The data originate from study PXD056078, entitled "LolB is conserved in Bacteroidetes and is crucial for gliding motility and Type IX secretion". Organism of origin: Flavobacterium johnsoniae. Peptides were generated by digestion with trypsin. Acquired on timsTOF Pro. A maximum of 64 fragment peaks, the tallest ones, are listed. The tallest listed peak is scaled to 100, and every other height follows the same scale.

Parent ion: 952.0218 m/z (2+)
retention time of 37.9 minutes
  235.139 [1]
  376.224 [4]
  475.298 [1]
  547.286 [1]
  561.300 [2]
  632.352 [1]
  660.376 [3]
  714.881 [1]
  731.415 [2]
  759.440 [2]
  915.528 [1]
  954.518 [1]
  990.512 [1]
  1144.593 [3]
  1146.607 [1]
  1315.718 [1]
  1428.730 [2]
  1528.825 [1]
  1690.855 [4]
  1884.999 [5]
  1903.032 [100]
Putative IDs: {"VIYVNAVNDALVEEAKR": "probable"}
Mods: none; Calculated monoisotopic mass: 1902.0211 Da; Mass error: +4.2 ppm; Precursor neutral mass: 1902.029 Da; Order taken from the database: V1-I2, N5-A6, N8-D9, A10-L11, V12-R17
Peak labels: 731.415: y6, 915.528: y8, 1144.593: y10, 1428.730: y13, 714.881: y13++, 1690.855: y15, 376.224: b3, 475.298: b4, 660.376: b6, 759.440: b7, 1903.032: precursor